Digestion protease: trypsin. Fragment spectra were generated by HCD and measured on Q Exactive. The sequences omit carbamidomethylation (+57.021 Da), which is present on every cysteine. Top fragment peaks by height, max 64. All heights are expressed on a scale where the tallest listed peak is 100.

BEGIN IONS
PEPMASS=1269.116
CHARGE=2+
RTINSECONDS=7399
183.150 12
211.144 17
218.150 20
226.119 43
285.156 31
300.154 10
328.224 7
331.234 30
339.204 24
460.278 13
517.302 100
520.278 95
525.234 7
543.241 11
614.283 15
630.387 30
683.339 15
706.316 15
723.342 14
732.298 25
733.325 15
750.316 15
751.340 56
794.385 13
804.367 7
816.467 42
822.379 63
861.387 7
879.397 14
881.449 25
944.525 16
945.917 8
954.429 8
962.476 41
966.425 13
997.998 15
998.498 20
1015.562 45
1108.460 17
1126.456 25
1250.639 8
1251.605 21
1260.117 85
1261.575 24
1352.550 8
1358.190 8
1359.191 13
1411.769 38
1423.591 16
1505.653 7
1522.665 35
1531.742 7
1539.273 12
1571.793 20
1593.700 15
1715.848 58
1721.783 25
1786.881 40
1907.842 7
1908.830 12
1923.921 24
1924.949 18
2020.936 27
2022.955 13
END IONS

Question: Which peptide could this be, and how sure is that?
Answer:
* EGENLAHAGSCPEAVAQWIGELAK: 0.99

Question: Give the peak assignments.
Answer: 218.150 [y2], 300.154 [internal EAV], 331.234 [y3], 460.278 [y4], 517.302 [y5], 525.234 [b5-H2O], 543.241 [b5], 614.283 [b6], 630.387 [y6], 723.342 [a7], 733.325 [b7-H2O], 751.340 [b7], 794.385 [a8], 804.367 [b8-H2O], 816.467 [y7], 822.379 [b8], 861.387 [b17^2], 879.397 [b9], 944.525 [y8], 945.917 [b18-NH3^2], 954.429 [b18^2], 962.476 [y18^2], 966.425 [b10], 997.998 [y19^2], 998.498 [y19^2+i], 1015.562 [y9], 1108.460 [b11-H2O], 1126.456 [b11], 1260.117 [p-H2O^2], 1352.550 [b13], 1411.769 [y13], 1423.591 [b14], 1505.653 [b15-NH3], 1522.665 [b15], 1571.793 [y14], 1593.700 [b16], 1715.848 [y16], 1721.783 [b17], 1786.881 [y17], 1907.842 [b18], 1908.830 [b18+i], 1923.921 [y18], 2020.936 [b19]

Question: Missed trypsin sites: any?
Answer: No, none.

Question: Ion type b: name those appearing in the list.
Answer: b5, b6, b7, b8, b9, b10, b11, b13, b14, b15, b16, b17, b18 and b19.